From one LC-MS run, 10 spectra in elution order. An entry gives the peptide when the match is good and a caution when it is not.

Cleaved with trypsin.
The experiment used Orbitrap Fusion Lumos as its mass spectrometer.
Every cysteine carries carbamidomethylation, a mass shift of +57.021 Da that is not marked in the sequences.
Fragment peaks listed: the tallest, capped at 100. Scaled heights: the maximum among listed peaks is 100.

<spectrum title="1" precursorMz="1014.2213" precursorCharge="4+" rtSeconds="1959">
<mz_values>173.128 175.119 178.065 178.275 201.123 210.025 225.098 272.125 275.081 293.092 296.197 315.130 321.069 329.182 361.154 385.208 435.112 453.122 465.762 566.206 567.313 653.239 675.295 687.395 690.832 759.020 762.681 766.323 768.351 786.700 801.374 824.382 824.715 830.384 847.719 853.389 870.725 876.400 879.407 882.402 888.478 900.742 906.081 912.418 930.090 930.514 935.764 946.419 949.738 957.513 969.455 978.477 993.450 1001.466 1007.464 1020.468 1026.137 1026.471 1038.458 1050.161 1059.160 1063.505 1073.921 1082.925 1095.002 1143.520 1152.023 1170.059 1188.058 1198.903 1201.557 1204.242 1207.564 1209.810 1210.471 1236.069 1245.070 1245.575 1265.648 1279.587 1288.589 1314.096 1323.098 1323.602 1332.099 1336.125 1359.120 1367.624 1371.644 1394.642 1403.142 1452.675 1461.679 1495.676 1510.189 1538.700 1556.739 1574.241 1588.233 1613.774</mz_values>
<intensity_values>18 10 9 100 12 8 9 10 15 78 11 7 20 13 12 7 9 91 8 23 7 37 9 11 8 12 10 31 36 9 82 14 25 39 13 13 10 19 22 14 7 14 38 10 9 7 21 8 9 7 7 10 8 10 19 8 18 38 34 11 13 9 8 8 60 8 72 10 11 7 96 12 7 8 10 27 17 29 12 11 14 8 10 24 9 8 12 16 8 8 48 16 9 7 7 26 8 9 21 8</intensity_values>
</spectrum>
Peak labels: 1201.557 b22^2+; 453.122 y3; 801.374 b22^3+; 293.092 y2; 1152.023 b21^2+; 1095.002 b20^2+; 1403.142 b27^2+; 830.384 b23^3+; 1026.471 b30^3+ M+1; 653.239 y5; 768.351 b21^3+; 1038.458 b19^2+; 766.323 y6; 1245.575 b23^2+ M+1; 1236.069 b23-H2O^2+; 1538.700 b30^2+; 1323.602 b25-NH3^2+; 566.206 y4; 879.407 y7; 1588.233 b31^2+; 935.764 b27^3+; 321.069 int. CC; 1026.137 b30^3+; 173.128 int. IS-CO; 1245.070 b23^2+; 1452.675 b28^2+; 1367.624 b26^2+; 275.081 y2-H2O; 1288.589 b24^2+; 1059.160 b31^3+; 329.182 int. SAAV; 1359.120 b26-NH3^2+; 361.154 int. SLC; 201.123 int. IS; 687.395 b6; 1279.587 b24-H2O^2+; 272.125 int. VDG; 978.477 y8; 1323.098 b25-H2O^2+; 435.112 y3-H2O; 1332.099 b25^2+; 1461.679 y14-NH3; 465.762 b9^2+; 690.832 b13^2+; 1510.189 b29^2+; 1495.676 b14; 385.208 int. DGVI; 930.514 b9
Potential peptides:
1. SVIHHLTAASSEM[Oxidation]DEEHGQLNVSSSAAVDGVIISLCCN | 0.98
Elemental formula: C166H269N49O63S3

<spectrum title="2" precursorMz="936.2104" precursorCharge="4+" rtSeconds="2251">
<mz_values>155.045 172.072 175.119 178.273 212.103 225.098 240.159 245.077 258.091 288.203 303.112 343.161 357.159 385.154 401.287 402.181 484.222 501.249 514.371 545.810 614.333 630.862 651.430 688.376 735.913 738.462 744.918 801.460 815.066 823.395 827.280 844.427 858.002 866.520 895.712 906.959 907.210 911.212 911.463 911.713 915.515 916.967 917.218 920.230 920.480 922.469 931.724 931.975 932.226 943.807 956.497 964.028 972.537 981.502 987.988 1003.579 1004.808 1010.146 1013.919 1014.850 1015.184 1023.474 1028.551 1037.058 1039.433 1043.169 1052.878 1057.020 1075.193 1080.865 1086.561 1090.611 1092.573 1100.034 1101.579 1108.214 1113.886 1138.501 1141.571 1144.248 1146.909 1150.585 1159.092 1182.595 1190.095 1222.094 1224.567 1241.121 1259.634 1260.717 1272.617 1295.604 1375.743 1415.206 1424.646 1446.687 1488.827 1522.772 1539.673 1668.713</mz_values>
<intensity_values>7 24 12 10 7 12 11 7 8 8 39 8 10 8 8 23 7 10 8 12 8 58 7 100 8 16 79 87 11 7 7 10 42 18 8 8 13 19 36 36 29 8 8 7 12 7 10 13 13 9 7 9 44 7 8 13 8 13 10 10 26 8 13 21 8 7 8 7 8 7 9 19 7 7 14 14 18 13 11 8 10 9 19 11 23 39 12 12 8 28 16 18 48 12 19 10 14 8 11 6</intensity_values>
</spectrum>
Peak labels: 688.376 y12^2+; 801.460 y14^2+; 744.918 y13^2+; 630.862 y11^2+; 1375.743 y12; 972.537 y17^2+; 858.002 y15^2+; 303.112 b3; 915.515 y16^2+; 1260.717 y11; 172.072 b2; 402.181 b4; 1037.058 y18^2+; 1159.092 y20^2+; 1090.611 y9; 1424.646 b14; 866.520 y7; 1113.886 y30^3+; 1295.604 b13; 738.462 y6; 1488.827 y13; 1101.579 y19^2+; 1003.579 y8; 1010.146 y27^3+; 1028.551 y18-NH3^2+; 175.119 y1; 225.098 int. SH; 1224.567 b12; 545.810 y9^2+; 1539.673 b15; 501.249 b5; 1013.919 b19^2+; 1146.909 y31^3+; 964.028 y17-NH3^2+; 1150.585 y20-NH3^2+; 385.154 b4-NH3; 514.371 y4; 401.287 y3; 614.333 b6; 343.161 int. NDI; 735.913 y13-H2O^2+; 288.203 y2; 1080.865 y29^3+; 1043.169 y28^3+; 651.430 y5; 155.045 b2-NH3; 484.222 b5-NH3; 245.077 int. ED; 1092.573 y19-H2O^2+; 1668.713 b16
Potential peptides:
1. GNMVVLVHDSGDAEDEENDILLN[Deamidated]GLSHQSHLILR selected as M+1 | 0.90
Elemental formula: C158H254N46O57S

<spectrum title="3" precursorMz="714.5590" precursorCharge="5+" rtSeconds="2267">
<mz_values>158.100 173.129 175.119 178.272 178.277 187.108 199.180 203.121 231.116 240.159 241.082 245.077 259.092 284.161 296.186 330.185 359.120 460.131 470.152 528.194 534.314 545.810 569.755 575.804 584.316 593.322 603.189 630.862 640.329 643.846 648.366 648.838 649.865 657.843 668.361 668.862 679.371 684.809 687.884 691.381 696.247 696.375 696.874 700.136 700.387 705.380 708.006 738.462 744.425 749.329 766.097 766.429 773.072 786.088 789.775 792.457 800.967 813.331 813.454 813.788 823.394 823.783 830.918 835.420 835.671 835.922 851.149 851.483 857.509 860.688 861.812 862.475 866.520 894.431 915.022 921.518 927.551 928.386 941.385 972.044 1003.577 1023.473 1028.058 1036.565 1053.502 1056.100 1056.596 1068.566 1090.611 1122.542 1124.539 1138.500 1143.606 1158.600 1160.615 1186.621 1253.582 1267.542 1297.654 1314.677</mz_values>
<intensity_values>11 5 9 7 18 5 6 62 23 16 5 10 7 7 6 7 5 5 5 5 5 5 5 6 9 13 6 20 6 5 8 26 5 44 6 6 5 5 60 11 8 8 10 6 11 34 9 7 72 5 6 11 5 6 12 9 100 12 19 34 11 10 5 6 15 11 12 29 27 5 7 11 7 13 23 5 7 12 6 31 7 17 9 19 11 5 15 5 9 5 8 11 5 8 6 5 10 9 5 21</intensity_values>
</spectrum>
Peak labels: 800.967 y14^2+; 744.425 y13^2+; 203.121 a2; 687.884 y12^2+; 972.044 y17^2+; 857.509 y15^2+; 915.022 y16^2+; 231.116 b2; 630.862 y11^2+; 1036.565 y18^2+; 928.386 b17^2+; 691.381 y18^3+; 1053.502 b10; 1253.582 b12; 245.077 int. ED; 792.457 y14-NH3^2+; 175.119 y1; 1028.058 y18-NH3^2+; 1090.611 y9; 1158.600 y20^2+; 648.366 y17^3+; 1124.539 b11; 866.520 y7; 738.462 y6; 330.185 b3; 1003.577 y8; 259.092 int. EE; 534.314 y14^3+; 241.082 int. EE-H2O; 545.810 y9^2+; 359.120 int. END; 684.809 b13^2+; 749.329 b14^2+; 679.371 y12-NH3^2+
Potential peptides:
1. MVVLVHDSGDAEDEENDILLNGLSHQSHLILR | 0.99
Elemental formula: C152H246N44O53S

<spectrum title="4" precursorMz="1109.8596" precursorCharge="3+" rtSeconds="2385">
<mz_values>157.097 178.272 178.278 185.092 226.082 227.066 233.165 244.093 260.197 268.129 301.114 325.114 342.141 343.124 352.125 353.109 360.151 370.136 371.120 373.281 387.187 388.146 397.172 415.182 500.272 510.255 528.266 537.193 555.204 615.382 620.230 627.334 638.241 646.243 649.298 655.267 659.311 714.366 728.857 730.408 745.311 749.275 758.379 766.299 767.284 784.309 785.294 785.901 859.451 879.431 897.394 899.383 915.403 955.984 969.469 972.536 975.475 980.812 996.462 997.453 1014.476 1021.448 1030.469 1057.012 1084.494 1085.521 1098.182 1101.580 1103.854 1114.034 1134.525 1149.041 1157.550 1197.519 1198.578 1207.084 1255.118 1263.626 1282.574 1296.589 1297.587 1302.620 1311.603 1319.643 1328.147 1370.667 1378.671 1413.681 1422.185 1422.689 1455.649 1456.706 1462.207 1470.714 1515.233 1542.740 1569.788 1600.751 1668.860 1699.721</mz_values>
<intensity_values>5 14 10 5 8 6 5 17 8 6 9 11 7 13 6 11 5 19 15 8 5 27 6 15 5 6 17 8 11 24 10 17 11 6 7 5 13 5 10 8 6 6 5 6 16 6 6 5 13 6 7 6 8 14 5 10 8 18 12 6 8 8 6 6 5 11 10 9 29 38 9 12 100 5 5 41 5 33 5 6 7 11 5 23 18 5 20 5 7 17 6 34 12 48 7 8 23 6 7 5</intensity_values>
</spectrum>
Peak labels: 1157.550 y20^2+; 1470.714 y26^2+; 1207.084 y21^2+; 1114.034 y19^2+; 1456.706 y11; 1263.626 y22^2+; 1103.854 parent-H2O^3+; 388.146 b4; 615.382 y5; 1569.788 y12; 1319.643 y10; 1378.671 y24^2+; 370.136 b4-H2O; 1328.147 y23^2+; 627.334 int. PSTELV; 1422.689 y25^2+ M+1; 244.093 b2; 528.266 int. PSTEL; 371.120 b4-NH3; 415.182 int. PSTE; 955.984 y15^2+; 859.451 y7; 1462.207 y26-NH3^2+; 996.462 b10-H2O; 1149.041 y20-NH3^2+; 1085.521 y18^2+; 1302.620 y10-NH3; 555.204 b6-NH3; 728.857 y11^2+; 972.536 y8; 301.114 b3; 1101.580 y9; 1014.476 b10; 730.408 y6; 226.082 b2-H2O; 373.281 y3; 1542.740 y28^2+; 260.197 y2; 915.403 b9; 1668.860 y13; 897.394 b9-H2O; 1422.185 y25^2+; 227.066 b2-NH3; 785.294 b8-NH3; 784.309 b8-H2O; 997.453 b10-NH3; 1057.012 y17^2+; 185.092 int. SP; 1198.578 y21-NH3^2+; 1413.681 y25-NH3^2+; 157.097 int. SP-CO; 655.267 b7-H2O; 360.151 a4; 1255.118 y22-NH3^2+
Potential peptides:
1. QDGSPSTELVSGGSDNQVIHW[Dioxidation]EIEDNQLLK | 0.90
Elemental formula: C140H219N39O55

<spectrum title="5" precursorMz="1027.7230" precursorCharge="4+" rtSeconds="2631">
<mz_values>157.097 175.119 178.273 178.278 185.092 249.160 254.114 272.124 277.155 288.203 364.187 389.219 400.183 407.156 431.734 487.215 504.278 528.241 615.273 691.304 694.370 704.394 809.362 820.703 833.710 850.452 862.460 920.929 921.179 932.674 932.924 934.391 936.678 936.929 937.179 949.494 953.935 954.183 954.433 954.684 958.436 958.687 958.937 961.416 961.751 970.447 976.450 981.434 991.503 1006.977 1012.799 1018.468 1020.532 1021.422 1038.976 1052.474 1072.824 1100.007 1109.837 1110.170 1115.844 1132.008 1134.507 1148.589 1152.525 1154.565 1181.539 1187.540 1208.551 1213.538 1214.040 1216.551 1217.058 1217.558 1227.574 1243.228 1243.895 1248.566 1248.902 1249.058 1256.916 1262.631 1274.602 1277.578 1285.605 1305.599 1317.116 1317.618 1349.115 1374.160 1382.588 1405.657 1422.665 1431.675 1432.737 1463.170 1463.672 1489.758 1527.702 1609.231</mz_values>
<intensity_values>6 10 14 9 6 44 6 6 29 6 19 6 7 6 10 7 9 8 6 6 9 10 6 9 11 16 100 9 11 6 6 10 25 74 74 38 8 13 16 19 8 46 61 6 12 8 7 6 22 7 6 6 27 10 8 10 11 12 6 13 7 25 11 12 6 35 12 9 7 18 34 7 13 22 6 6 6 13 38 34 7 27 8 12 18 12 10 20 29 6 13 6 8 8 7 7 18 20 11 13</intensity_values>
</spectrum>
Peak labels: 862.460 y8; 936.929 y32^4+ M+1; 937.179 y32^4+ M+2; 958.937 y33^4+ M+2; 958.687 y33^4+ M+1; 249.160 a2; 1248.902 y32^3+ M+1; 1154.565 y10; 1214.040 y20^2+ M+1; 1249.058 y21^2+; 277.155 b2; 1349.115 y23^2+; 1132.008 y19^2+; 936.678 y32^4+; 1217.558 y21-CH4SO^2+ M+1; 991.503 y9; 1317.618 y23-CH4SO^2+ M+1; 364.187 b3; 1213.538 y20^2+; 1463.672 y25^2+ M+1; 1285.605 y11; 1248.566 y32^3+; 1217.058 y21-CH4SO^2+; 1277.578 y33^3+; 1305.599 y22^2+; 1181.539 y20-CH4SO^2+; 1100.007 y19-CH4SO^2+; 1072.824 y27^3+; 175.119 y1; 431.734 y8^2+; 1317.116 y23-CH4SO^2+; 694.370 y6; 1038.976 y17^2+; 970.447 y16^2+; 958.436 y33^4+; 1422.665 y12; 528.241 int. PSSQQ; 1463.170 y25^2+; 1006.977 y17-CH4SO^2+; 400.183 int. PSSQ; 254.114 int. SPS-H2O; 1405.657 y24^2+; 809.362 y20^3+; 691.304 int. PSSQQY; 407.156 int. YQD; 1018.468 y26^3+; 272.124 int. SPS
Potential peptides:
1. LYSPSSQQYQDISIAYGEHLM[Oxidation]QEHMYEPAGLMFAR selected as M+1 | 0.70
2. LYSPSSQQYQ[Deamidated]DISIAYGEHLM[Oxidation]QEHMYEPAGLMFAR | 0.15
A deamidated peptide is hard to tell from a heavier isotope of the unmodified one.

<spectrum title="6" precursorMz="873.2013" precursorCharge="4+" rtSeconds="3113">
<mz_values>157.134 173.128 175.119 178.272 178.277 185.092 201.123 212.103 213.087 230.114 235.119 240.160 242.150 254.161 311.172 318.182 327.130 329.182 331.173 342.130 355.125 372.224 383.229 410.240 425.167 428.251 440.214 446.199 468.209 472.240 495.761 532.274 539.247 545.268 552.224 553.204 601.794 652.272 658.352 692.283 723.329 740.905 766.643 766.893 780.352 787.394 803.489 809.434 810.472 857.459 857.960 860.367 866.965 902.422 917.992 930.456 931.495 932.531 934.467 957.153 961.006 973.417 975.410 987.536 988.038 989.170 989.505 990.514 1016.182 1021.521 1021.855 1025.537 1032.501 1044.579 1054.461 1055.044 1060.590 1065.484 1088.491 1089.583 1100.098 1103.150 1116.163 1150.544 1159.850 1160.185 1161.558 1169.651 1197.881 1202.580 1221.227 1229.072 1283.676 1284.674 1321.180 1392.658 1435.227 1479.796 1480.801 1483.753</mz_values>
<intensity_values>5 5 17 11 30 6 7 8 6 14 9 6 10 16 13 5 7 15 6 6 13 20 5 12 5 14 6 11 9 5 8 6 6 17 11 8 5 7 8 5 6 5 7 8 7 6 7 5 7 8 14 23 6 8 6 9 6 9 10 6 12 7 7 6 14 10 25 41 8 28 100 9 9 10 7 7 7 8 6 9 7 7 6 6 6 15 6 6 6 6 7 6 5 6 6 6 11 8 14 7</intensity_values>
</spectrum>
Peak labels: 1021.521 y26^3+; 989.505 y25^3+ M+1; 372.224 y3; 329.182 b3; 230.114 b2; 1480.801 y13; 428.251 b4; 857.960 y15^2+; 988.038 y17^2+; 311.172 b3-H2O; 410.240 b4-H2O; 989.170 y25^3+; 1044.579 y18^2+; 212.103 b2-H2O; 1100.098 y19-NH3^2+; 1169.651 y10; 213.087 b2-NH3; 931.495 y16^2+; 1284.674 y11; 740.905 y13^2+; 809.434 y14^2+
Potential peptides:
1. QTVVPPPMCTYQLLFPHPVN[Deamidated]Q[Deamidated]VTFLAHPQK | 0.85
Elemental formula: C162H245N39O43S2

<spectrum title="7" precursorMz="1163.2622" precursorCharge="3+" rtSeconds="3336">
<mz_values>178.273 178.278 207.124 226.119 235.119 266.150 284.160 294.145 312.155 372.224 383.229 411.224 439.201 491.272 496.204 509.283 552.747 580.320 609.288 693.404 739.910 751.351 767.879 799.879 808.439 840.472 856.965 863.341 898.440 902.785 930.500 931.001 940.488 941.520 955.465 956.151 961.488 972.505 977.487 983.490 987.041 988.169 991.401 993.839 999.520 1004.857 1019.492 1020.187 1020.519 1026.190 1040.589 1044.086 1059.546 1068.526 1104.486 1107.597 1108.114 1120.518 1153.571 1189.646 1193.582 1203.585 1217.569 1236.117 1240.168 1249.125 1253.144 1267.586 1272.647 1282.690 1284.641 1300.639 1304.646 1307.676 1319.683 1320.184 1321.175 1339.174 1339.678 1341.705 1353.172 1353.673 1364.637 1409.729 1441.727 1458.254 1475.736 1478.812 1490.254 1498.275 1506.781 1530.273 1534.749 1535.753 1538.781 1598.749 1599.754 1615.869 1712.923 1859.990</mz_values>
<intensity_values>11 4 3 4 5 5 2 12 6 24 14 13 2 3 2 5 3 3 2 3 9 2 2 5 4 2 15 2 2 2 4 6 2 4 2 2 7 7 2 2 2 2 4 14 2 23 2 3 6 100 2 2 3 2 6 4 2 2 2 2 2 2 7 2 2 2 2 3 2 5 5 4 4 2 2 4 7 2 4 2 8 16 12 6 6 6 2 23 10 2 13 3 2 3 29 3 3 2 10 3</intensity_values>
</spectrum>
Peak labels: 372.224 y3; 1478.812 y13; 856.965 y15^2+; 411.224 b4-NH3; 1490.254 b26^2+; 1712.923 y15; 739.910 y13^2+; 312.155 b3-NH3; 931.001 y16^2+ M+1; 509.283 y4; 1282.690 y11; 1320.184 y22^2+ M+1; 941.520 y8; 930.500 y16^2+; 808.439 y14^2+; 580.320 y5; 491.272 y4-H2O; 1859.990 y16; 693.404 y6; 1615.869 y14; 1319.683 y22^2+; 1040.589 y9; 987.041 y17^2+; 840.472 y7
Potential peptides:
1. QTVVPPPMCTYQLLFPHPVNQVTFLAHPQK | 0.90
Elemental formula: C162H247N41O41S2

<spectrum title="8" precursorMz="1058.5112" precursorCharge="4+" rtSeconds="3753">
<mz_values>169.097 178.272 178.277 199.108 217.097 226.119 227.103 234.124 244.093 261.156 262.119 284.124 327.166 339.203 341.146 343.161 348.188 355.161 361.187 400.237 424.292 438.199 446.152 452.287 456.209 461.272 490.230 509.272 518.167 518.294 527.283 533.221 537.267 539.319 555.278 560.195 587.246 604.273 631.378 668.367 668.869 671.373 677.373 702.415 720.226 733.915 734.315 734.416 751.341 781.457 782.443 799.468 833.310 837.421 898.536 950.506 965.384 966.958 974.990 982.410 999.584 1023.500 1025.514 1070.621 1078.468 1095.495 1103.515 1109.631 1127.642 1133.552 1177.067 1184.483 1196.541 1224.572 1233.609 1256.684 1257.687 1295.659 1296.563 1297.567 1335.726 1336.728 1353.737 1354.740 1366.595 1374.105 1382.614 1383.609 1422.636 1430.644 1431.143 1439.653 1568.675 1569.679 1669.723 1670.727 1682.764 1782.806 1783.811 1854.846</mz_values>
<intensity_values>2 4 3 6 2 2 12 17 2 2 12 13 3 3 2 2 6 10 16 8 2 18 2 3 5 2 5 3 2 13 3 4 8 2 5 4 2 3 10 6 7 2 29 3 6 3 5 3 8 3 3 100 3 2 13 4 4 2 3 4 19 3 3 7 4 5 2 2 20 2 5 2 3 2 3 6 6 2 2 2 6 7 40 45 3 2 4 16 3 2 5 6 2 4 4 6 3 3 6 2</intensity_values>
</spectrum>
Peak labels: 799.468 y8; 1354.740 y14 M+1; 1353.737 y14; 677.373 y14^2+; 1127.642 y12; 999.584 y10; 234.124 a2; 361.187 b3; 898.536 y9; 284.124 int. PEG; 518.294 y5; 262.119 b2; 227.103 int. PE; 631.378 y6; 355.161 int. PEGA; 400.237 y8^2+; 751.341 b6; 1336.728 y14-H2O M+1; 668.869 y14-H2O^2+ M+1; 1070.621 y11; 348.188 y3; 199.108 int. PE-CO; 668.367 y14-H2O^2+; 1257.687 y13 M+1; 1335.726 y14-H2O; 1256.684 y13; 555.278 int. PEGATV; 1431.143 b25-NH3^2+ M+1; 1095.495 b9; 456.209 int. PEGAT; 490.230 b4; 734.315 b6-NH3; 1382.614 b24^2+; 965.384 b8-NH3; 1078.468 b9-NH3; 982.410 b8; 734.416 y15^2+ M+1; 782.443 y8-NH3; 781.457 y8-H2O; 702.415 y7; 604.273 b5; 339.203 int. PALG; 452.287 int. PALGL; 733.915 y15^2+; 1196.541 b10; 169.097 int. PA; 587.246 b5-NH3; 261.156 y2; 244.093 int. EN; 1430.644 b25-NH3^2+; 1374.105 b24-NH3^2+; 446.152 int. QDSD; 461.272 y4; 539.319 int. PALGLS; 343.161 int. VEN; 518.167 int. CNQD; 1109.631 y12-H2O
Potential peptides:
1. NFVENFCAITGQSLNHVLCNQDSDLPEGATVPALGLSNK selected as M+1 | 0.65
2. NFVENFCAITGQ[Deamidated]SLNHVLCNQDSDLPEGATVPALGLSNK | 0.10
3. NFVENFCAITGQSLN[Deamidated]HVLCNQDSDLPEGATVPALGLSNK | 0.10

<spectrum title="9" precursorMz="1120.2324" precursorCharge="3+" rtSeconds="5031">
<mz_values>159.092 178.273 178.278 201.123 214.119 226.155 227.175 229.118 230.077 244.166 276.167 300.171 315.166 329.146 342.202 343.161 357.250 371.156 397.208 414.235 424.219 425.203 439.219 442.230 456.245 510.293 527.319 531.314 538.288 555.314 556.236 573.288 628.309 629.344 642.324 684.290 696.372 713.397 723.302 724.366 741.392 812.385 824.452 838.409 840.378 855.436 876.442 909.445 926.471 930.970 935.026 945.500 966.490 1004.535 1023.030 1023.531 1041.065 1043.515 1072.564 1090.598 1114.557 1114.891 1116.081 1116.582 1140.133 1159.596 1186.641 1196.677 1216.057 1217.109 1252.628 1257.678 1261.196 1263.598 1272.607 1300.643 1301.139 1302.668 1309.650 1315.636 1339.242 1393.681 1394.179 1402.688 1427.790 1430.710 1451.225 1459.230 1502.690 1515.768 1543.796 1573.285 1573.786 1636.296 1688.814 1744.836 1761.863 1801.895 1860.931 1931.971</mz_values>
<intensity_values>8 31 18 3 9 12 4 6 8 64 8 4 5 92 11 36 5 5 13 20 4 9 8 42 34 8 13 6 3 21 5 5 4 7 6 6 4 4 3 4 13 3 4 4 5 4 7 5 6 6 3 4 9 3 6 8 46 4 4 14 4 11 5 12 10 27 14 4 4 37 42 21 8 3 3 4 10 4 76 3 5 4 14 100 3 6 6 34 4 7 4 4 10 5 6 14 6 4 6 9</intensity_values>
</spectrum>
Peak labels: 1402.688 y24^2+; 329.146 b3; 1309.650 y23^2+; 244.166 y2; 1252.628 y22^2+; 442.230 b4; 1217.109 y21^2+; 343.161 int. NDL; 1459.230 y25^2+; 456.245 int. NDLL; 1159.596 y20^2+; 555.314 b5; 414.235 a4; 1186.641 y10; 1744.836 y14-NH3; 1394.179 y24-NH3^2+; 741.392 b6; 527.319 a5; 1116.582 y19^2+ M+1; 226.155 y2-H2O; 1114.891 parent-NH3^3+ M+1; 342.202 int. DLL; 1573.786 y27^2+ M+1; 1301.139 y23-NH3^2+; 425.203 b4-NH3; 1931.971 y16; 214.119 b2; 966.490 y16^2+; 159.092 imm(W); 230.077 int. ND; 1023.531 y17^2+ M+1; 1515.768 y26^2+; 1860.931 y15; 1761.863 y14; 926.471 b8; 229.118 int. DL; 1023.030 y17^2+; 1430.710 y12; 531.314 y5; 930.970 y15^2+; 1116.081 y19^2+; 909.445 b8-NH3; 357.250 y3; 424.219 b4-H2O; 855.436 b7; 1543.796 y13; 1114.557 parent-NH3^3+; 1393.681 y24-H2O^2+; 945.500 y8; 1300.643 y23-H2O^2+; 300.171 int. LW; 713.397 a6; 838.409 b7-NH3; 1072.564 y18^2+; 724.366 b6-NH3; 1573.285 y27^2+; 227.175 int. LL; 538.288 b5-NH3; 201.123 int. SI
Potential peptides:
1. VNDLLWNADSSVLAVW[Dioxidation]LEDLQREESSIPK | 0.90
Elemental formula: C148H232N38O51

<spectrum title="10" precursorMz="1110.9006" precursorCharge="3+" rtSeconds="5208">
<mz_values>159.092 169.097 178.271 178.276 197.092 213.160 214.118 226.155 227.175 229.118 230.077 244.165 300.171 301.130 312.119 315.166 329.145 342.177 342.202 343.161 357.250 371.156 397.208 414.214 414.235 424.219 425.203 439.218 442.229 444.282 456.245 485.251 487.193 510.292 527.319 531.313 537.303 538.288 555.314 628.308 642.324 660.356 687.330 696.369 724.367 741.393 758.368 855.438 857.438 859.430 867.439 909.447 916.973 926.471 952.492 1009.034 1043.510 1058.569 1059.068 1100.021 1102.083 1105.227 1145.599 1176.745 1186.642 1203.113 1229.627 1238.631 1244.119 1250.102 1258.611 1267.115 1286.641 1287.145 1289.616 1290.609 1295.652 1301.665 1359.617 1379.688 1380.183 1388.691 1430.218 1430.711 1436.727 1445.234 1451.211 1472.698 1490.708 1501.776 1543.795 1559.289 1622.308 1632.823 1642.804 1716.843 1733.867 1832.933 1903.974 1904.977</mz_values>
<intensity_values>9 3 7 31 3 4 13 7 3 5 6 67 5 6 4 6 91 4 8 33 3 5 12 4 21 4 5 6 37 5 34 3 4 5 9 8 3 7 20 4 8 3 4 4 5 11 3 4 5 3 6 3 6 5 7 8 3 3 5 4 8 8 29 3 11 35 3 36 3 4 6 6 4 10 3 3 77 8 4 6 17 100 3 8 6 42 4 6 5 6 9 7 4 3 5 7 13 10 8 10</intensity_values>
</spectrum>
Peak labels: 1388.691 y24^2+; 329.145 b3; 1295.652 y23^2+; 244.165 y2; 1445.234 y25^2+; 442.229 b4; 1238.631 y22^2+; 1203.113 y21^2+; 456.245 int. NDLL; 343.161 int. NDL; 1145.599 y20^2+; 414.235 a4; 555.314 b5; 1380.183 y24-NH3^2+; 1733.867 y14; 214.118 b2; 1186.642 y10; 741.393 b6; 1287.145 y23-NH3^2+; 1904.977 y16 M+1; 1832.933 y15; 527.319 a5; 159.092 imm(W); 1543.795 y13; 342.202 int. DLL; 531.313 y5; 1903.974 y16; 1102.083 y19^2+; 1301.665 y11; 1430.711 y12; 1105.227 parent-NH3^3+; 1009.034 y17^2+; 1559.289 y27^2+; 952.492 y16^2+; 538.288 b5-NH3; 226.155 y2-H2O; 1716.843 y14-NH3; 1501.776 y26^2+; 230.077 int. ND; 1436.727 y25-NH3^2+; 867.439 y14^2+; 301.130 int. WN; 916.973 y15^2+; 1379.688 y24-H2O^2+; 1059.068 y18^2+ M+1; 229.118 int. DL; 425.203 b4-NH3; 926.471 b8; 444.282 y4; 724.367 b6-NH3; 300.171 int. LW; 312.119 b3-NH3; 213.160 int. VL; 414.214 int. LWN; 1286.641 y23-H2O^2+; 855.438 b7; 424.219 b4-H2O; 487.193 int. WNAD; 1058.569 y18^2+; 1229.627 y22-H2O^2+; 537.303 b5-H2O; 909.447 b8-NH3; 227.175 int. LL; 660.356 y6; 485.251 int. LWNA; 357.250 y3; 197.092 b2-NH3
Potential peptides:
1. VNDLLWNADSSVLAVW[Trp->Kynurenin]LEDLQREESSIPK | 0.90
Elemental formula: C147H232N38O50